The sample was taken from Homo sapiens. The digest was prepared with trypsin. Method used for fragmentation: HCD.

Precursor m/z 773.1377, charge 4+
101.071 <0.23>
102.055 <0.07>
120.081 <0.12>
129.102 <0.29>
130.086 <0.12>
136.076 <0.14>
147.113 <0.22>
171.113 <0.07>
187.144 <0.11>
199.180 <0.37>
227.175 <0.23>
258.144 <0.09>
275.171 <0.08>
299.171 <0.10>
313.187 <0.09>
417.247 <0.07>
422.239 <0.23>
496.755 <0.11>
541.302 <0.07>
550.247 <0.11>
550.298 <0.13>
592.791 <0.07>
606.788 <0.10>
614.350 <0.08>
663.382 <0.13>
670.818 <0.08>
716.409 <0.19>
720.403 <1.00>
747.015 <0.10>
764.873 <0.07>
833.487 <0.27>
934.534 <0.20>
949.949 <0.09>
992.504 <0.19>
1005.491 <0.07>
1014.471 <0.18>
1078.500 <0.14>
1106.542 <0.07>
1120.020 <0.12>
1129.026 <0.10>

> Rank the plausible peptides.
1. KKDFEYC[Carbamidomethyl]QLQSKVEDEQTLGLQFQK (confidence 99%)

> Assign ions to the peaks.
mz,ion
101.07,imm. Q
102.06,imm. E
120.08,imm. F
129.10,b2++
130.09,y1-NH3+
136.08,imm. Y
147.11,y1+
171.11,LG internal
258.14,y2-NH3+
275.17,y2+
299.17,GLQ internal
417.25,y7++
422.24,y3+
550.25,b8++
550.30,y4+
606.79,b9++
663.38,y5+
670.82,b10++
720.40,y6+
833.49,y7+
934.53,y8+
949.95,b15++
1014.47,b16++
1078.50,b17++
1120.02,b18-H2O++
1129.03,b18++

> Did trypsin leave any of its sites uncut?
Missed after K1, K2 and K12; count 3.

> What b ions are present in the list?
b2, b8, b9, b10, b15, b16, b17 and b18.

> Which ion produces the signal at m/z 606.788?
mz=606.788; ion=b9++; description=the first 9 residues (KKDFEYCQL), charge 2+